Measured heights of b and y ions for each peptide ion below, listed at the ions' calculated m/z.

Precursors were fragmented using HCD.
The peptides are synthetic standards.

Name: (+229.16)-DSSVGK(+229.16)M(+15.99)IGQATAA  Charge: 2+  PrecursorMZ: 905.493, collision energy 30
1) 161.092 3 (y2+)
2) 262.140 5 (y3+)
3) 333.177 3 (y4+)
4) 345.197 53 (b1+)
5) 432.229 11 (b2+)
6) 461.235 3 (y5+)
7) 518.257 5 (y6+)
8) 519.261 18 (b3+)
9) 590.326 34 (b7++)
10) 618.330 23 (b4+)
11) 631.341 3 (y7+)
12) 646.366 2 (y11++)
13) 646.868 34 (b8++)
14) 675.379 22 (b9++)
15) 739.408 75 (b10++)
16) 774.926 87 (b11++)
17) 778.376 2 (y8+)
18) 825.450 100 (b12++)
19) 860.969 84 (b13++)
20) 1032.609 9 (b6+)
21) 1135.634 2 (y9+)
22) 1179.644 3 (b7+)
23) 1192.656 8 (y10+)
24) 1291.724 3 (y11+)
25) 1292.728 4 (b8+)
26) 1349.750 2 (b9+)
27) 1378.756 2 (y12+)
28) 1465.788 5 (y13+)
29) 1477.808 1 (b10+)

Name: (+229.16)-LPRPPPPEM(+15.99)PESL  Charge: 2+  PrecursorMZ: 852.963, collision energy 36
1) 132.102 7 (y1+)
2) 219.134 13 (y2+)
3) 343.254 100 (b1+)
4) 348.177 3 (y3+)
5) 440.307 2 (b2+)
6) 444.287 25 (b6++)
7) 445.229 42 (y4+)
8) 492.813 12 (b7++)
9) 557.335 79 (b8++)
10) 592.265 2 (y5+)
11) 596.408 28 (b3+)
12) 630.852 27 (b9++)
13) 679.379 3 (b10++)
14) 693.461 3 (b4+)
15) 743.900 12 (b11++)
16) 787.416 4 (b12++)
17) 790.514 2 (b5+)
18) 887.566 2 (b6+)
19) 915.413 3 (y8+)
20) 1109.518 3 (y10+)
21) 1113.662 46 (b8+)
22) 1260.697 8 (b9+)
23) 1362.672 7 (y12+)
24) 1486.793 7 (b11+)

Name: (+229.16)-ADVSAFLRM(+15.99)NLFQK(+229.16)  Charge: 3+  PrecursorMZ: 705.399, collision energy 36
1) 301.207 26 (b1+)
2) 326.205 4 (y3++)
3) 376.276 59 (y1+)
4) 416.234 100 (b2+)
5) 504.334 53 (y2+)
6) 515.303 26 (b3+)
7) 545.316 34 (b8++)
8) 602.335 21 (b4+)
9) 618.834 2 (b9++)
10) 651.403 68 (y3+)
11) 673.372 64 (b5+)
12) 675.856 2 (b10++)
13) 721.413 2 (y9++)
14) 732.398 2 (b11++)
15) 756.932 2 (y10++)
16) 764.487 23 (y4+)
17) 800.448 5 (y11++)
18) 805.932 2 (b12++)
19) 820.440 72 (b6+)
20) 849.982 19 (y12++)
21) 869.961 5 (b13++)
22) 878.530 31 (y5+)
23) 907.495 6 (y13++)
24) 933.524 36 (b7+)
25) 1025.565 3 (y6+)
26) 1738.915 15 (b13+)

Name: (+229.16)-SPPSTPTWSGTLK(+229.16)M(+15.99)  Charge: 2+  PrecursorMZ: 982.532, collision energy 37
1) 317.202 100 (b1+)
2) 414.255 6 (b2+)
3) 523.311 8 (y2+)
4) 598.340 18 (b4+)
5) 633.342 3 (y9++)
6) 636.395 2 (y3+)
7) 699.387 30 (b5+)
8) 737.443 1 (y4+)
9) 775.908 2 (y12++)
10) 794.464 5 (y5+)
11) 824.434 26 (y13++)
12) 881.496 6 (y6+)
13) 897.488 6 (b7+)
14) 900.009 15 (b13++)
15) 1067.576 2 (y7+)
16) 1083.567 3 (b8+)
17) 1170.599 2 (b9+)
18) 1227.621 1 (b10+)
19) 1265.676 8 (y9+)
20) 1328.668 3 (b11+)
21) 1441.752 3 (b12+)
22) 1647.861 1 (y13+)

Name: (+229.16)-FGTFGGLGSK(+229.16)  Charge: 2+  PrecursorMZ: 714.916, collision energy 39
1) 376.276 69 (y1+)
2) 377.239 94 (b1+)
3) 434.260 62 (b2+)
4) 463.308 38 (y2+)
5) 520.329 100 (y3+)
6) 535.308 75 (b3+)
7) 633.413 25 (y4+)
8) 682.376 31 (b4+)
9) 690.435 38 (y5+)
10) 739.398 31 (b5+)
11) 747.456 88 (y6+)
12) 796.419 44 (b6+)
13) 894.525 38 (y7+)
14) 909.503 25 (b7+)
15) 966.525 12 (b8+)
16) 995.572 12 (y8+)
17) 1052.594 38 (y9+)

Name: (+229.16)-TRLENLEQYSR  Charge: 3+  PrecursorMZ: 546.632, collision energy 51
1) 175.119 100 (y1+)
2) 244.163 30 (b2++)
3) 262.151 29 (y2+)
4) 300.705 4 (b3++)
5) 331.218 32 (b1+)
6) 365.226 33 (b4++)
7) 422.248 54 (b5++)
8) 425.214 20 (y3+)
9) 478.790 13 (b6++)
10) 487.319 8 (b2+)
11) 543.311 19 (b7++)
12) 553.273 30 (y4+)
13) 600.403 3 (b3+)
14) 607.341 3 (b8++)
15) 654.339 1 (y10++)
16) 682.315 18 (y5+)
17) 729.446 9 (b4+)
18) 795.400 6 (y6+)
19) 843.489 15 (b5+)
20) 909.442 6 (y7+)
21) 956.573 4 (b6+)
22) 1038.485 5 (y8+)
23) 1085.615 4 (b7+)
24) 1151.569 4 (y9+)

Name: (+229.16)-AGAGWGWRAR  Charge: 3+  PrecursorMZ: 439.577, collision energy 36
1) 175.119 41 (y1+)
2) 201.632 2 (y3++)
3) 246.156 22 (y2+)
4) 294.672 4 (y4++)
5) 301.207 10 (b1+)
6) 323.183 9 (y5++)
7) 358.229 25 (b2+)
8) 416.222 5 (y6++)
9) 429.266 42 (b3+)
10) 444.733 6 (y7++)
11) 480.252 5 (y8++)
12) 486.287 100 (b4+)
13) 508.762 24 (y9++)
14) 536.288 14 (b8++)
15) 588.336 2 (y4+)
16) 645.358 12 (y5+)
17) 672.367 8 (b5+)
18) 729.388 17 (b6+)
19) 831.437 2 (y6+)
20) 888.459 5 (y7+)
21) 915.467 3 (b7+)
22) 959.496 2 (y8+)
23) 1016.517 4 (y9+)